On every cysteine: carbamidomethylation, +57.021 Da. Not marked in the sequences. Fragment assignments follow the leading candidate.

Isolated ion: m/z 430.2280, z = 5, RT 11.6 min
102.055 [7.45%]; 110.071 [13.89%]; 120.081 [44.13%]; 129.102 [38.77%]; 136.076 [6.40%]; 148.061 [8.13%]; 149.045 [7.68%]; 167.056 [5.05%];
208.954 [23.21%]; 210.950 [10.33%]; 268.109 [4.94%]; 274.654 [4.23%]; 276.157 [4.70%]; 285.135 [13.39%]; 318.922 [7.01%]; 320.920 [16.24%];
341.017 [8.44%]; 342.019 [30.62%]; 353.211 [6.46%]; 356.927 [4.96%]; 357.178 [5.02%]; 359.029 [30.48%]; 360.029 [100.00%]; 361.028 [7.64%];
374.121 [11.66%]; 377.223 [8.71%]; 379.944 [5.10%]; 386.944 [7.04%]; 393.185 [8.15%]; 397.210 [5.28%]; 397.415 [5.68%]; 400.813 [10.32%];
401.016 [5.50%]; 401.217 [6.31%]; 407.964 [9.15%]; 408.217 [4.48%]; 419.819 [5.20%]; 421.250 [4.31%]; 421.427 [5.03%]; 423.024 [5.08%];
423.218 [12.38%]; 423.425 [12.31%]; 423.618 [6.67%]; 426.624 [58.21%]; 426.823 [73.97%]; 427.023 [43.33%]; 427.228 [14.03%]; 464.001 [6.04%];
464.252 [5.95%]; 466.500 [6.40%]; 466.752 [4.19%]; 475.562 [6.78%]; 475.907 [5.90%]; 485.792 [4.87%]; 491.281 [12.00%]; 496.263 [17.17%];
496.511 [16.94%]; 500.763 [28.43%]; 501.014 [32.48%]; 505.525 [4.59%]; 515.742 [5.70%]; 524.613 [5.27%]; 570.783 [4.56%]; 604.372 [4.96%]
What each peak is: 102.055 = immonium E; 110.071 = immonium H; 120.081 = immonium F; 136.076 = immonium Y; 148.061 = y1; 276.157 = y2; 285.135 = b2; 353.211 = y6++; 393.185 = b10+++; 400.813 = y17^5; 401.016 = y17^5 13C; 401.217 = y17^5 13C2; 426.624 = precursor-H2O^5; 426.823 = precursor-NH3^5; 427.023 = precursor-NH3^5 13C; 427.228 = precursor-NH3^5 13C2; 485.792 = y8++; 491.281 = y4; 524.613 = y14+++; 604.372 = y5
Sequence: FHKYSGREGDKHTLSKKE
Est. probability: 0.90
Lower-ranked matches: none
Molecular formula: C94H147N29O29
Calculated mass: 2146.0919 Da
Explained intensity: 39%
Cleavages seen: 9 of 17
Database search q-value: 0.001
Protein match: Protein S100-A6 (S100A6, P06703)
Residues: 16-33
Measured neutral mass: 2146.104 Da

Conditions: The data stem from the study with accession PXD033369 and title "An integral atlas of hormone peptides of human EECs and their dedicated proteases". Derived from Homo sapiens. The sample: genotype: wild type. No protease digestion was performed before the peptides were measured. Instrument: Orbitrap Exploris 480.